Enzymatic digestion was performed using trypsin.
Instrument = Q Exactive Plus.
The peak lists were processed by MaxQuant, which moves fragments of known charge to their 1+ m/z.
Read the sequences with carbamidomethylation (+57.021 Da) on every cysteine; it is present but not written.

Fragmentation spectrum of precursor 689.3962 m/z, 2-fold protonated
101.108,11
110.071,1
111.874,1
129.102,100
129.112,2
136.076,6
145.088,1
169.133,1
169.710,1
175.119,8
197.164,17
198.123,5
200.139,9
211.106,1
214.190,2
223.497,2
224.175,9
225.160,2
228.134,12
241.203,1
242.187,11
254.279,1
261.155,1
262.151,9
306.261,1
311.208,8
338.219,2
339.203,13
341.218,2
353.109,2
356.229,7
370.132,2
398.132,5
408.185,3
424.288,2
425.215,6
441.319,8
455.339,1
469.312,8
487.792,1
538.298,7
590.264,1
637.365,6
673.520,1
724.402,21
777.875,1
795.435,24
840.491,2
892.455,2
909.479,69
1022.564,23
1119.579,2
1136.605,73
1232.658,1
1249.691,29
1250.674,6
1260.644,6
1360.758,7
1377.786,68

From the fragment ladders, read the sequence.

Precursor: m/z 689.3962; charge: 2+; neutral mass: 1376.778 Da.

Series: y; read from: C-terminus; start: water plus a proton (19.018):
y1 175.119: +156.101 = R
y2 262.151: +87.032 = S
y3 425.215: +163.064 = Y
y4 538.298: +113.083 = L/I
y5 637.365: +99.067 = V
y6 724.402: +87.037 = S
y7 795.435: +71.033 = A
y8 909.479: +114.044 = N
y9 1022.564: +113.085 = L/I
y10 1136.605: +114.041 = N
y11 1249.691: +113.086 = L/I
Subtract the last y ion from the whole peptide (MH+): 128.09 = K

b ions read from the N-terminal end; the starting point is a proton (1.007):
b2 242.187: +241.180 = maybe K + L/I; order not shown
b3 356.229: +114.042 = N
b4 469.312: +113.083 = L/I
b ion 840.491: +371.179 = a stretch that the mass alone does not identify

matched_peptide = KLNINASVLYSR; calculated_mass = 1376.778 Da. Caveat: nothing in these steps tells L from I.

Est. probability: 99%
Fragment assignments: y1 +R at 175.119; y2 +S at 262.151; y3 +Y at 425.215; y4 +L at 538.298; y5 +V at 637.365; y6 +S at 724.402; y7 +A at 795.435; y8 +N at 909.479; y9 +I at 1022.564; y10 +N at 1136.605; y11 +L at 1249.691; b2 +KL at 242.187; b3 +N at 356.229; b4 +I at 469.312; b8 at 840.491; y3-NH3 at 408.185; y8-NH3 at 892.455; y10-NH3 at 1119.579; y11-NH3 at 1232.658; b2-H2O at 224.175; b2-NH3 at 225.160; b3-H2O at 338.219; b3-NH3 at 339.203; a1 at 101.108; a2 at 214.190; a4 at 441.319; p at 1377.786; int. LN-CO at 200.139; int. LN at 228.134; int. LNI at 341.218; Imm-R at 129.112; Imm-Y at 136.076